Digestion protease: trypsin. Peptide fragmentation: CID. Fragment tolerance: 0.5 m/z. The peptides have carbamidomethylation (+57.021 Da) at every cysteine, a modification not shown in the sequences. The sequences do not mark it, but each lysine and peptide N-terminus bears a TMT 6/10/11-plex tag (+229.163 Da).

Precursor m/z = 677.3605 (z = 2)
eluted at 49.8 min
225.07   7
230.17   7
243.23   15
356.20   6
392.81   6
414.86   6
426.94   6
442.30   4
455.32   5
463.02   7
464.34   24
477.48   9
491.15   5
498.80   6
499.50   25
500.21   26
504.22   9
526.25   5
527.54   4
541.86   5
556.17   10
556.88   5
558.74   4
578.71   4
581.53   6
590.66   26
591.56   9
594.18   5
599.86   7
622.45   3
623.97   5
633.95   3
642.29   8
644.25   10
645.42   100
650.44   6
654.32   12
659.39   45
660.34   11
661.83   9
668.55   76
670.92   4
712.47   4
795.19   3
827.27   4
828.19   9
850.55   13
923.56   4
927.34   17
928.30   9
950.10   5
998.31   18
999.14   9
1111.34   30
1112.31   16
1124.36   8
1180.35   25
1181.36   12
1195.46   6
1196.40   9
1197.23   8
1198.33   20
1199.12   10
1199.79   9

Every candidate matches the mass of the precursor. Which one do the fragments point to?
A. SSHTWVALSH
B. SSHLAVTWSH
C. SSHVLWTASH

SSHTWVALSH, choice A.

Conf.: 99%
Peak labels:
y(3)	356.20
y(4)	426.94
b(6)²⁺	464.34
y(5)	526.25
b(8)²⁺	556.17
b(4)	642.29
prec-H2O²⁺	668.55
y(7)-H2O	795.19
b(5)	828.19
b(6)	927.34
b(6) iso1	928.30
b(7)	998.31
b(7) iso1	999.14
b(8)	1111.34
b(8) iso1	1112.31
b(9)-H2O	1180.35
b(9)-H2O iso1	1181.36
b(9)	1198.33